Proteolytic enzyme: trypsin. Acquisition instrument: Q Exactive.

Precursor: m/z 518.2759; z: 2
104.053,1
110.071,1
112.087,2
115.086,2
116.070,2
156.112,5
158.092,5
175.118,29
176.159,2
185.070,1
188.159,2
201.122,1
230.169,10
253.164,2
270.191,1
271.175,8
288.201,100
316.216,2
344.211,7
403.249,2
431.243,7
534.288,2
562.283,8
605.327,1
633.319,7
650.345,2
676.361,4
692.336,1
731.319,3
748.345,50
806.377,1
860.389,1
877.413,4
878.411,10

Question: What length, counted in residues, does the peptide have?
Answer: It contains 7 residues.

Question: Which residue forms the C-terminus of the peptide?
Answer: R (arginine).

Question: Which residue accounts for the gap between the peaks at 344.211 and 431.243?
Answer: The gap amounts to 87.032; the matching residue is serine (S) at residue mass 87.032.

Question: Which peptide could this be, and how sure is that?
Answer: (tmt)-NSMADIR
Certainty: 0.99

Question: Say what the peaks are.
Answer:
y1: 175.118
y2: 288.201
y6: 692.336
b1: 344.211
b2: 431.243
b3: 562.283
b4: 633.319
b5: 748.345
y1-NH3: 158.092
y2-H2O: 270.191
y2-NH3: 271.175
b5-NH3: 731.319
a1: 316.216
a2: 403.249
a3: 534.288
a4: 605.327
immonium M: 104.053
immonium R-NH3: 112.087
cleaved tag: 230.169

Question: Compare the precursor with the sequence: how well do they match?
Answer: The m/z calculates to 518.2764, so the error is -0.9 ppm.